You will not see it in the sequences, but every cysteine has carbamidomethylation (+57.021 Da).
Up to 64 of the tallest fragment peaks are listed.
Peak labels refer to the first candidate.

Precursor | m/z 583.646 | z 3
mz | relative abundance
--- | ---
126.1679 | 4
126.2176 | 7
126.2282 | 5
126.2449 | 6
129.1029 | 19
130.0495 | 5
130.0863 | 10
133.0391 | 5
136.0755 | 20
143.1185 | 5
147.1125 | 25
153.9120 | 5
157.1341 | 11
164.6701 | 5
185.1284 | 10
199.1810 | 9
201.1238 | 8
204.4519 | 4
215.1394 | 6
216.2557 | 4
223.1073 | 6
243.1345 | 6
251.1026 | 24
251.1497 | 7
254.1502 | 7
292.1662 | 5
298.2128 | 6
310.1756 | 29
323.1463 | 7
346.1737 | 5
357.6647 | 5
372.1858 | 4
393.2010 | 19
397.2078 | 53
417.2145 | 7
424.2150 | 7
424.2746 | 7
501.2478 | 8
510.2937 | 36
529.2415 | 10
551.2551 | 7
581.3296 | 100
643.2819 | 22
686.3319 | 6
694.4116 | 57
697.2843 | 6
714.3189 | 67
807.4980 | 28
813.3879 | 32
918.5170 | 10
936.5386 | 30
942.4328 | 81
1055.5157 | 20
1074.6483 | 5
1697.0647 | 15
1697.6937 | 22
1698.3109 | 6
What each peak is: y1 147.1125; y2 310.1756; y3 397.2078; y4 510.2937; y5 581.3296; y6 694.4116; y7 807.4980; y8 936.5386; b4 529.2415; b5 643.2819; b6 714.3189; b6^2 357.6647; b7 813.3879; b8 942.4328; b9 1055.5157; y1-H2O 129.1029; y1-NH3 130.0863; y2-H2O 292.1662; a2 251.1026; a4 501.2478; int. IA-CO 157.1341; int. IA 185.1284; int. LS 201.1238; int. EL-CO 215.1394; int. EL 243.1345; int. LH 251.1497; int. LIA 298.2128; int. HNA 323.1463; immonium Y 136.0755
Call: DYLHNAVELIALSYK
Confidence: firm
Modifications: none
Formula: C81H125N19O24
Theoretical neutral mass: 1747.9145 Da
Intensity explained: 79%
Species: Drosophila melanogaster
Measured neutral mass: 1747.916 Da

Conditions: This one is from Drosophila melanogaster. Sample conditions: material: flight muscle. Digestion of the proteins employed trypsin. Which instrument and fragmentation? Q Exactive HF and HCD.